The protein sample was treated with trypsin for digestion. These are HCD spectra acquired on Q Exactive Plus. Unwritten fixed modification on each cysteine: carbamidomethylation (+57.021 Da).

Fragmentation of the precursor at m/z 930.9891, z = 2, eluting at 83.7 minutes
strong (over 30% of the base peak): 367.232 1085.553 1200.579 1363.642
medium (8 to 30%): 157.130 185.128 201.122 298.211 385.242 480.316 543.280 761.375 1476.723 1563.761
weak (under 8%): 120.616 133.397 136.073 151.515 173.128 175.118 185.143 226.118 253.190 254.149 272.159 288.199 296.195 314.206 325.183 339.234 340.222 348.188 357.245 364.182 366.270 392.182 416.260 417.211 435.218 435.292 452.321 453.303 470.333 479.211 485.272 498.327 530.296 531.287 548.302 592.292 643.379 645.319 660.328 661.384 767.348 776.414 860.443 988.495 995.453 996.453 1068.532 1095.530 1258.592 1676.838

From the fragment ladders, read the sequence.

The precursor, m/z 930.9891 with charge state 2+, has neutral mass 1859.964 Da.

Reading the y ions from the C-terminus, with water plus a proton (19.018) as the start:
y1 175.118: +156.100 = R
y2 288.199: +113.081 = L/I
y3 416.260: +128.061 = Q
y4 531.287: +115.027 = D
y5 660.328: +129.041 = E
y6 761.375: +101.047 = T
y7 860.443: +99.068 = V
y8 988.495: +128.052 = Q
y9 1085.553: +97.058 = P
y10 1200.579: +115.026 = D
y11 1363.642: +163.063 = Y
y12 1476.723: +113.081 = L/I
y13 1563.761: +87.038 = S
y14 1676.838: +113.077 = L/I
Going from the last y ion to the whole peptide (MH+): 184.13 = a gap that fits A + L/I (order open)

The b ions, taken from the N-terminus, build up from a proton (1.007):
b2 185.128: +184.121 = a gap that fits A + L/I (order open)
b3 298.211: +113.083 = L/I
b4 385.242: +87.031 = S
b5 498.327: +113.085 = L/I
b6 661.384: +163.057 = Y
b7 776.414: +115.030 = D

The steps fix (184.121 Da)LSLYDPQVTEDQLR, where a mass stands for residues that they leave open. I and L are not distinguished.

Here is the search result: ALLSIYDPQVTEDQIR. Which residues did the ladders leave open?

AL weighs 184.121, for the gap of 184.121.
Calculated mass 1859.963 Da; observed 1859.964 Da.

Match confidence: 99%
Identified fragments:
mz,ion
136.073,immonium Y
157.130,a2
173.128,internal LS-CO
175.118,y1
185.128,b2
201.122,internal LS
226.118,internal PQ
288.199,y2
296.195,internal LLS-H2O
298.211,b3
314.206,internal LLS
325.183,internal PQV
357.245,a4
364.182,internal SIY
367.232,b4-H2O
385.242,b4
392.182,internal IYD
416.260,y3
470.333,a5
479.211,internal SIYD
480.316,b5-H2O
498.327,b5
531.287,y4
543.280,y9++
643.379,b6-H2O
660.328,y5
661.384,b6
761.375,y6
776.414,b7
860.443,y7
988.495,y8
1068.532,y9-NH3
1085.553,y9
1200.579,y10
1363.642,y11
1476.723,y12
1563.761,y13
1676.838,y14